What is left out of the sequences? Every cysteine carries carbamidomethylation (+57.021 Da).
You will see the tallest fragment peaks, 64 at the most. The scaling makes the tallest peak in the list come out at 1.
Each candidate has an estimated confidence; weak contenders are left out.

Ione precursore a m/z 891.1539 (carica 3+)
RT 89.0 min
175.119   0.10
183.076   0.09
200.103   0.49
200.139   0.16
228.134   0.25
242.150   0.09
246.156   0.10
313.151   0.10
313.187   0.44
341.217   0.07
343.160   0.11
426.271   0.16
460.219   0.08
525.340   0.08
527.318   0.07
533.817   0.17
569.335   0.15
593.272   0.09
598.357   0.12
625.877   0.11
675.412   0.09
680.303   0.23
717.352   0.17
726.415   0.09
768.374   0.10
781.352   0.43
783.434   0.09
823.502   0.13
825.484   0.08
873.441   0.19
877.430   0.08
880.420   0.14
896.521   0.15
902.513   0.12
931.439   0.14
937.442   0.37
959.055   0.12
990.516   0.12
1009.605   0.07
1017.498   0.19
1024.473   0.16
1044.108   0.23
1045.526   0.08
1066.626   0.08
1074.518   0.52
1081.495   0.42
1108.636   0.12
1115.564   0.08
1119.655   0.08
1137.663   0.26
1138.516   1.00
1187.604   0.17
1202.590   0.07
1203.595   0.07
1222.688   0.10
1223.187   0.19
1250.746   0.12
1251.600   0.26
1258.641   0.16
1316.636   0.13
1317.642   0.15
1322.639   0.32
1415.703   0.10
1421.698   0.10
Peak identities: y1 = 175.119, b2-NH3 = 183.076, b2 = 200.103, int(IGG) = 228.134, int(QL) = 242.150, y2 = 246.156, b3 = 313.187, int(GLLG) = 341.217, b4 = 426.271, y9-H2O²⁺ = 460.219, b5 = 527.318, y5 = 593.272, b6 = 598.357, y6 = 680.303, y7-CH4SO = 717.352, b8 = 726.415, y7 = 781.352, b9 = 783.434, y9-CH4SO = 873.441, y8 = 880.420, b10 = 896.521, y9 = 937.442, b11 = 1009.605, y11-CH4SO = 1017.498, y10 = 1024.473, b12 = 1066.626, y12-CH4SO = 1074.518, y11 = 1081.495, b13-H2O = 1119.655, b13 = 1137.663, y12 = 1138.516, y13-CH4SO = 1187.604, b14 = 1250.746, y13 = 1251.600, y14-CH4SO = 1258.641, y14 = 1322.639, y15 = 1421.698
Proposed peptide: AQLLTAGAGLLGALVAIGGSGVTSAM[Oxidation]EAR
Certainty: 99%
Mods: oxidation on M26 | Molecular formula: C114H199N33O38S | Bonds covered: 24 of 28 | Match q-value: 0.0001 | Neutral mass: 2670.440 Da | Order not shown by the fragments: A1-Q2, G7-A8, A25-E27

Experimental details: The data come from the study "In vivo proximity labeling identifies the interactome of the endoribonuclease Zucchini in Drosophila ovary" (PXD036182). This sample is of Drosophila melanogaster origin. Conditions of this sample: material: ovary; genotype: transgenic Zucchini-TurboID; treatment: bait: Zucchini-TurboID; extract: streptavidin-enriched biotinylated peptides. Proteins were subjected to digestion with trypsin. Mass spectrometer: Orbitrap Eclipse. Fragmentation method: HCD.